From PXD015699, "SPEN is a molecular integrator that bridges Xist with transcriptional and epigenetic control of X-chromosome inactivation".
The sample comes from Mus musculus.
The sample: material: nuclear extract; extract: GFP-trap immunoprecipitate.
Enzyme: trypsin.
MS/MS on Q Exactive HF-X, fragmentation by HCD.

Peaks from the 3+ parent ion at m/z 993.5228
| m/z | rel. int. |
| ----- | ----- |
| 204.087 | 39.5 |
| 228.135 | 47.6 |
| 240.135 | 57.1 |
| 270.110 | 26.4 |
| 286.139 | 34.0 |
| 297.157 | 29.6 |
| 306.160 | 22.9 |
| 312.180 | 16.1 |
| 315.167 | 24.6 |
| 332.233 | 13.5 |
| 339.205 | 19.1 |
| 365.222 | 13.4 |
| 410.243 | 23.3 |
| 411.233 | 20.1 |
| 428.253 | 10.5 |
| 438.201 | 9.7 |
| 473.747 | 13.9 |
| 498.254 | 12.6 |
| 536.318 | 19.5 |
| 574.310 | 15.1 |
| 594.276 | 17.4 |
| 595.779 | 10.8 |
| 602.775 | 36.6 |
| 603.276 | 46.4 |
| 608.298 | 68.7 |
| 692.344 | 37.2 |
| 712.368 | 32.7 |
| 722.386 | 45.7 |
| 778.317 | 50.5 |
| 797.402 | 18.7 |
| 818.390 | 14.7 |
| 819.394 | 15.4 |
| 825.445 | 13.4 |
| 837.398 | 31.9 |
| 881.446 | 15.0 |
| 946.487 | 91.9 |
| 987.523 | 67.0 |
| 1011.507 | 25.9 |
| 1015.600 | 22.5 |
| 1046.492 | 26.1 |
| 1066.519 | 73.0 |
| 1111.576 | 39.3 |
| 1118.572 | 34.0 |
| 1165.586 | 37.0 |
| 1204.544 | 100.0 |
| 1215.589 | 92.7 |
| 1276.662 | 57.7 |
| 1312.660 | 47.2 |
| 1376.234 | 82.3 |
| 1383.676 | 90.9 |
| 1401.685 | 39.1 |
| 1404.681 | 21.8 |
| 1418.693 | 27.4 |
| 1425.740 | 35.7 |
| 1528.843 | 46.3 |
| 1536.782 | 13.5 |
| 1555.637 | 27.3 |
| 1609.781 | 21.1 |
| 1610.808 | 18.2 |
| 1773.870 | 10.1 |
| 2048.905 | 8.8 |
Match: QVSISDIALNRNEILFVTQDGEGFKGK [high, 90%]
Formula: C131H212N36O43 | Theoretical neutral mass: 2977.5509 Da | Precursor mass error: -1.5 ppm | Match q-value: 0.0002 | Protein: Inhibitor of Bruton tyrosine kinase (Ibtk, Q6ZPR6) | Position in protein: 437-463 | Organism: Mus musculus | Precursor neutral mass: 2977.547 Da
Peak annotations: b_2 at 228.135, b_3-H2O at 297.157, b_3 at 315.167, y_3 at 332.233, b_4-H2O at 410.243, b_4 at 428.253, b_5-NH3 at 498.254, y_5 at 536.318, b_13-NH3(2+) at 712.368, y_7 at 722.386, b_8-NH3 at 797.402, y_8-H2O at 819.394, b_15-NH3(2+) at 825.445, y_8 at 837.398, parent-H2O(3+) at 987.523, y_10 at 1066.519, y_20(2+) at 1118.572, y_11 at 1165.586, y_12 at 1312.660, y_25(2+) at 1376.234, y_13 at 1425.740, b_14-NH3 at 1536.782